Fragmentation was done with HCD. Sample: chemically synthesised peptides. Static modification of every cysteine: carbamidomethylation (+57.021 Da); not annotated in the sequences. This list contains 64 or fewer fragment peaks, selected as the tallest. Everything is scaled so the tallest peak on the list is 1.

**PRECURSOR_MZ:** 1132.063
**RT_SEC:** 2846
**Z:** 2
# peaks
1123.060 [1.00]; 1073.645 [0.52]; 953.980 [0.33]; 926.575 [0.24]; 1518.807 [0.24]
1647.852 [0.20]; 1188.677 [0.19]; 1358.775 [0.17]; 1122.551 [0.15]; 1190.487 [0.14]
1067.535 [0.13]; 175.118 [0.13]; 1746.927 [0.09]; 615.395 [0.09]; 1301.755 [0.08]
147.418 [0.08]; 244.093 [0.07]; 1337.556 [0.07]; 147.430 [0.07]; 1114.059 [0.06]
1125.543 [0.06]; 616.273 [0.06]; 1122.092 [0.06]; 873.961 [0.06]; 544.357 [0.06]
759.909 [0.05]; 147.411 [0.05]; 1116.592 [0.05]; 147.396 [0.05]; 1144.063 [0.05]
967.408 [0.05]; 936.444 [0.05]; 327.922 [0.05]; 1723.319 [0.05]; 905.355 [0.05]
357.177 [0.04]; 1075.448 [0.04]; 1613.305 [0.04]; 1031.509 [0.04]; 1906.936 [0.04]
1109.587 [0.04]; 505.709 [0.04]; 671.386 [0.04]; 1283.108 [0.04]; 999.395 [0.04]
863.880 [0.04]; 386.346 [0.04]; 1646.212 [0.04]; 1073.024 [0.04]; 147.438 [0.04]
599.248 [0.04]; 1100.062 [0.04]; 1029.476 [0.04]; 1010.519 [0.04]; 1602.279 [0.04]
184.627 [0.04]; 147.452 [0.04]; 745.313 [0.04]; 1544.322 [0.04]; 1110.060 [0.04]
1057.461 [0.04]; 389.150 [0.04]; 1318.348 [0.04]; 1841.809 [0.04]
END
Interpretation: ENICVECGLDFPTLAQLKR
Confidence in the match: very strong, 99%
Mods: only the fixed ones
Chemical formula: C97H159N27O31S2
Theoretical neutral mass: 2262.1137 Da
Intensity explained: 71%
Bonds covered: 14 of 18
Fragment annotation: 1123.06 is precursor-18^2, 1073.65 is y9, 953.98 is y16^2, 926.58 is y8, 1518.81 is y13, 1647.85 is y14, 1188.68 is y10, 1358.78 is y12, 1190.49 is b10, 1067.54 is y18^2, 175.12 is y1, 1746.93 is y15, 615.40 is y5, 1301.76 is y11, 244.09 is b2, 1337.56 is b11, 616.27 is b5, 873.96 is y15^2, 544.36 is y4, 759.91 is y13^2, 905.36 is b7, 357.18 is b3, 1075.45 is b9, 1906.94 is y16, 671.39 is y12-17^2, 599.25 is b5-17, 1010.52 is y17^2, 745.31 is b6, 389.15 is int CVE